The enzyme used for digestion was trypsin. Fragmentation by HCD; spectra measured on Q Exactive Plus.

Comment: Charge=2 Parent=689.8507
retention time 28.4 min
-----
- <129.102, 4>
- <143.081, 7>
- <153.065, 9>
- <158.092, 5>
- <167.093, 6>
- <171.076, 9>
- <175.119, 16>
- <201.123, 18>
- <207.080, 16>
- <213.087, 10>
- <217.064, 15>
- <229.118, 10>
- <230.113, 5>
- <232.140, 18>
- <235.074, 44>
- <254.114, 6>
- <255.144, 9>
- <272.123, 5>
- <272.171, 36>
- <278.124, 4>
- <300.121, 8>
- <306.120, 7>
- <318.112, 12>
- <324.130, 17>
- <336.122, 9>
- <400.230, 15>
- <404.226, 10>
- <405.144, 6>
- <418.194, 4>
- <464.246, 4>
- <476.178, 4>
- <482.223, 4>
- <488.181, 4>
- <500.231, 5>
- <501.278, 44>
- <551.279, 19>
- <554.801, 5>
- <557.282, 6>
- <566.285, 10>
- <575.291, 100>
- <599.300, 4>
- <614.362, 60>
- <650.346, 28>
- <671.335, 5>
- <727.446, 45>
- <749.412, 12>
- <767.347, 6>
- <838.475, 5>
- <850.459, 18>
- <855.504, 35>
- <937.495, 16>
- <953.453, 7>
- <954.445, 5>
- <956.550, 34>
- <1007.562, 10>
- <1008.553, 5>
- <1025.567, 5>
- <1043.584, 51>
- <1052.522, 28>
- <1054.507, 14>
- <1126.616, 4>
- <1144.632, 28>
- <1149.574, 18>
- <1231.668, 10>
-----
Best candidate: M[Oxidation]STSTQIITQPR, probability 99%
Modifications: oxidation on M1
Monoisotopic mass: 1377.6922 Da
Error: -3.9 ppm
Matched intensity: 53%
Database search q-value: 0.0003
Residues the ladder does not order: none
Ion assignments: 175.119 is y1; 272.171 is y2; 400.230 is y3; 501.278 is y4; 614.362 is y5; 727.446 is y6; 855.504 is y7; 956.550 is y8; 1043.584 is y9; 1144.632 is y10; 1231.668 is y11; 235.074 is b2; 336.122 is b3; 158.092 is y1-NH3; 255.144 is y2-NH3; 838.475 is y7-NH3; 1025.567 is y9-H2O; 1126.616 is y10-H2O; 171.076 is b2-CH4SO; 217.064 is b2-H2O; 272.123 is b3-CH4SO; 318.112 is b3-H2O; 405.144 is b4-H2O; 207.080 is a2; 230.113 is internal TQ; 418.194 is internal TSTQ